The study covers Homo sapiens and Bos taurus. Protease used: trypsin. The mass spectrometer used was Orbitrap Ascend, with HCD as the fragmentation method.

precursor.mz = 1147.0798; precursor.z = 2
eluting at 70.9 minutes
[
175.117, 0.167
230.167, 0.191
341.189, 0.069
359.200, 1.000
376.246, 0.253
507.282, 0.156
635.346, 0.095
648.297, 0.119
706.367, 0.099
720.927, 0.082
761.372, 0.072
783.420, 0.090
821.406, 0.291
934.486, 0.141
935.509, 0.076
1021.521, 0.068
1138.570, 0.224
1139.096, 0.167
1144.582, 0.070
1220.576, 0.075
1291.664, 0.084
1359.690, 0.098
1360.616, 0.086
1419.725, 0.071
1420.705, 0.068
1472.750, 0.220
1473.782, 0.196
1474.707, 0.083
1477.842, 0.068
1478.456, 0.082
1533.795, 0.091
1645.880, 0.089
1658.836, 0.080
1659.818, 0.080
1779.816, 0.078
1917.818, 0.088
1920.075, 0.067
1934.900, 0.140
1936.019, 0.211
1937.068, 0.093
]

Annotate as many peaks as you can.
175.12: y1, 359.20: y3, 648.30: y6, 761.37: y7, 1144.58: y11, 1359.69: y13, 1472.75: y14, 1658.84: y16, 376.25: b1, 507.28: b2, 635.35: b3, 706.37: b4, 821.41: b5, 934.49: b6, 1021.52: b7, 1291.66: b10, 1419.73: b11, 1645.88: b13, 341.19: y3-H2O, 1138.57: prec-NH3 2+

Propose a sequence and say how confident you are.
1. (+304.21)-AMQADISQAAQILSSDPSR, probability 99%